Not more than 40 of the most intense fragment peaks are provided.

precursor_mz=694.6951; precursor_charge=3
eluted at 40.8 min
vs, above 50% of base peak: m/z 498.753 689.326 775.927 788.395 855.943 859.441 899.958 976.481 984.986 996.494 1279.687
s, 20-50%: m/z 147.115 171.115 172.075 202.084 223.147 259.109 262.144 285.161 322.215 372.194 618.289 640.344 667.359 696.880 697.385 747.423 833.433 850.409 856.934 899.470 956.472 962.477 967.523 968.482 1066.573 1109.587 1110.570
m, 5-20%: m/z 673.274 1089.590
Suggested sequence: IGNSC[Carbamidomethyl]GTIGLIHAVANNQDK (0.99)
Mass error: +14.9 ppm
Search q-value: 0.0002
Source protein: Ubiquitin carboxyl-terminal hydrolase isozyme L1 (UCHL1, P09936)
Location: 86-105
Protein's organism: Homo sapiens
Neutral mass: 2081.063 Da
Peak identities: 147.115 (y1) | 171.115 (b2) | 172.075 (int. GN) | 202.084 (int. NS) | 259.109 (int. GNS) | 262.144 (y2) | 285.161 (b3) | 372.194 (b4) | 498.753 (y9 2+) | 618.289 (y5) | 640.344 (y12 2+) | 673.274 (b7-NH3) | 689.326 (y6) | 696.880 (y13 2+) | 697.385 (b14 2+) | 747.423 (y14 2+) | 775.927 (y15 2+) | 788.395 (y7) | 855.943 (y16 2+) | 859.441 (y8) | 899.470 (y17 2+) | 956.472 (y18 2+) | 968.482 (b19 2+) | 976.481 (y19-NH3 2+) | 984.986 (y19 2+) | 996.494 (y9) | 1109.587 (y10) | 1279.687 (y12)

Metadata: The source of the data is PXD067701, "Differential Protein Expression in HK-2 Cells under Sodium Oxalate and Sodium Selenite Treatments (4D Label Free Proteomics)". Organism(s): Homo sapiens. Sample details: strain: HK-2; material: cells. Enzyme used for proteolysis: trypsin. The mass spectrometer used was Q Exactive, with HCD as the fragmentation method.